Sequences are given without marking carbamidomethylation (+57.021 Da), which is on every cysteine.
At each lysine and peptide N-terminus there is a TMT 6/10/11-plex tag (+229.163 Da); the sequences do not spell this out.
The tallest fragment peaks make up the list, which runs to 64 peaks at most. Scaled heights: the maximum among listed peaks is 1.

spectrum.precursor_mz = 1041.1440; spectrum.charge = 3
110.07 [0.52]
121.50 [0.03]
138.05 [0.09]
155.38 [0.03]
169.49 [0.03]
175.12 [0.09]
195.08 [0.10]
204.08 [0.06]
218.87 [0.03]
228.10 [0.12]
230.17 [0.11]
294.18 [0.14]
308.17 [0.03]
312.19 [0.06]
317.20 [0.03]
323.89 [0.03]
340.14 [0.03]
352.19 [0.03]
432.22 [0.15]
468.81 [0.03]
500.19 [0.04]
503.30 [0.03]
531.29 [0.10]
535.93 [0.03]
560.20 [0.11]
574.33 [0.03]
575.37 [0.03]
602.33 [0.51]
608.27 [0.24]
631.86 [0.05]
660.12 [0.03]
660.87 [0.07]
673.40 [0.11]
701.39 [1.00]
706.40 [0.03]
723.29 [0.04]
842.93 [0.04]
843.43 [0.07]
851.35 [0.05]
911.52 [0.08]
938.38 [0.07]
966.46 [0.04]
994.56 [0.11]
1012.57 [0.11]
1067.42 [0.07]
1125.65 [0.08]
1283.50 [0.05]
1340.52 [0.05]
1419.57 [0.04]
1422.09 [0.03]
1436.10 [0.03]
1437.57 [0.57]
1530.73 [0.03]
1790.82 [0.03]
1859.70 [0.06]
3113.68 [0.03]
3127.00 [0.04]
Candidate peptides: {"SDVAVPLTLHGYSDPGSEESGADCSVSR": "99%"}
Mods: only the fixed ones | Formula: C127[13C]4H206N35[15N]O50S | Calculated monoisotopic mass: 3120.4509 Da | Mass error: -13.0 ppm | Explained intensity: 81% | Backbone bonds with an ion: 18 of 27 | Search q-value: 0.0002 | From protein: MAP6 domain-containing protein 1 (Map6d1, Q14BB9) | Residues: 22-49 | Neutral mass: 3120.410 Da | Order not fixed by the main ion series: P6-L7, G11-D14, S17-E18, G21-A22, C24-S27
Interpreted peaks: b5 = 701.39, y14 = 1437.57, immonium H = 110.07, b4 = 602.33, y5 = 608.27, b2 = 432.22, int. PLT-H2O = 294.18, b8-H2O = 994.56, b8 = 1012.57, whole tag = 230.17, a5 = 673.40, int. HG = 195.08, b3 = 531.29, y1 = 175.12, b7 = 911.52, b9 = 1125.65, y9 = 938.38, y10 = 1067.42, y18 = 1859.70, int. PLT = 312.19, y12 = 1283.50, b10++ = 631.86, y13 = 1340.52, y8 = 851.35, int. PGSEE = 500.19, y6 = 723.29, b14++ = 842.93, int. LHG = 308.17, a4 = 574.33, a3 = 503.30, b1 = 317.20, int. TLH = 352.19

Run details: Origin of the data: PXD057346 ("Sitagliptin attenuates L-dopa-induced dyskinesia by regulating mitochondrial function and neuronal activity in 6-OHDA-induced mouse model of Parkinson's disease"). The sample under study is from Mus musculus. Sample details: run type: fraction series; material: striatum; mixed conditions: vehicle + L-dopa and sitagliptin + L-dopa; fraction: fraction 09. Digestion: trypsin. Instrument: Orbitrap Exploris 240; fragmentation: HCD.